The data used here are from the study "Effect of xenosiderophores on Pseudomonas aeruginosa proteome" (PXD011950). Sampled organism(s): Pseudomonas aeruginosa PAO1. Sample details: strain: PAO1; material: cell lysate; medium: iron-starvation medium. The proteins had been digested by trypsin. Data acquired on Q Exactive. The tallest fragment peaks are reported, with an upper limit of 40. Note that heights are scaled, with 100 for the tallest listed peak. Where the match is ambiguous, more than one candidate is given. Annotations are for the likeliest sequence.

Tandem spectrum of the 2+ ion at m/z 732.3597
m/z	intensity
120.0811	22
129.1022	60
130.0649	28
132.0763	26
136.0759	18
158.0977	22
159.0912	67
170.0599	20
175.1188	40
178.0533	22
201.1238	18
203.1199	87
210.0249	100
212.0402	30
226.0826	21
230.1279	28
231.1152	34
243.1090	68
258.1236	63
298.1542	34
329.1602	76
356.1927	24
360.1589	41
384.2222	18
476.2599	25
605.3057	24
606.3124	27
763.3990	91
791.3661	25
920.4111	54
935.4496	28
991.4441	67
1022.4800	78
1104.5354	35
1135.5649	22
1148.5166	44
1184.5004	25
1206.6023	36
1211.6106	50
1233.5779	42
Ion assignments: 763.3990 -> y6 | 935.4496 -> y8 +GD | 1022.4800 -> y9 +S | 1135.5649 -> y10 +L | 1206.6023 -> y11 +A | 258.1236 -> b2 +WA | 329.1602 -> b3 +A | 129.1022 -> y1-18 | 230.1279 -> a2 | 136.0759 -> imm(Y) | 159.0912 -> imm(W)
Plausible peptides:
1. WAALSGDPQDIYK: very likely, 90%
Modified residues: none
Chemical formula: C67H98N16O21
Calculated monoisotopic mass: 1462.7092 Da
Matched intensity: 35%
Protein match: Urocanate hydratase (hutU, Q9HU83)
Protein positions: 363-375
Taxon: Pseudomonas aeruginosa
Further peaks fit a co-eluting peptide: MVELAEADEGPFR/2 at m/z 732.35, with 175.1188 -> y1 | 231.1152 -> b2 | 360.1589 -> b3 | 476.2599 -> y4 | 605.3057 -> y5 | 791.3661 -> y7 | 920.4111 -> y8 | 991.4441 -> y9 | 1104.5354 -> y10 | 1233.5779 -> y11